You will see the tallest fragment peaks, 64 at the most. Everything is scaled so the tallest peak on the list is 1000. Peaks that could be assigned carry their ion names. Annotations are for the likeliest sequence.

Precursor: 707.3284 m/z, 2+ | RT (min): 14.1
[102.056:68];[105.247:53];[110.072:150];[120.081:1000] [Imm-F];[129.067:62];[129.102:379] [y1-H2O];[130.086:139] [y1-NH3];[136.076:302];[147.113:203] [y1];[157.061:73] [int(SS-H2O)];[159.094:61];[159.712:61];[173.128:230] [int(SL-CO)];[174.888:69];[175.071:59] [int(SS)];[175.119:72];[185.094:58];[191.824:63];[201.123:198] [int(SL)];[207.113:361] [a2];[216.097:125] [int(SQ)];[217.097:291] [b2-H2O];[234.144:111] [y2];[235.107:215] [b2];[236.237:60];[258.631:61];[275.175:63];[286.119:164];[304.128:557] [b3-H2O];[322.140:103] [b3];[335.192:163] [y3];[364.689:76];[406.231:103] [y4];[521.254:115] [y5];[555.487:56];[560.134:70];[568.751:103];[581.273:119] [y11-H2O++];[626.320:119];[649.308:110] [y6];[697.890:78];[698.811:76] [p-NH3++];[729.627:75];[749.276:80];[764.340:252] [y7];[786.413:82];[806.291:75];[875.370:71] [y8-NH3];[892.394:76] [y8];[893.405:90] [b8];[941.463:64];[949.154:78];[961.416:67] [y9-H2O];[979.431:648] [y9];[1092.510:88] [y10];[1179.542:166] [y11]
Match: FSSLSQDQDATSK
Confidence: firm, 99%
Competing matches: none in contention
Modified residues: none; Chemical formula: C58H92N16O25; Theoretical neutral mass: 1412.6420 Da; Intensity explained: 73%; Bonds covered: 11 of 12; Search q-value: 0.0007; Organism: Pteropus alecto; Measured neutral mass: 1412.642 Da; Residues whose order the peaks leave open: F1-S2

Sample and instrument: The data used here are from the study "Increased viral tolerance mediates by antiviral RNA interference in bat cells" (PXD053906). In terms of species, the sample is from Pteropus alecto. The study asks whether bat cells use antiviral RNA interference and how Dicer and pattern-recognition receptors such as RIG-I engage viral double-stranded RNA. Bat kidney cells (PaKi) were infected with Sindbis virus, and dsRNA-bound proteins were pulled down with the J2 anti-dsRNA antibody or control IgG, in triplicate, for proteomic comparison. Recorded for this sample: strain: PaKi (bat kidney cell line); material: cell lysate immunoprecipitate; treatment: Sindbis virus (SINV-GFP) infection; dose: MOI 0.5; time: 24 h post infection; extract: IgG control pull-down. The digesting enzyme was trypsin. These are HCD spectra acquired on Q Exactive HF.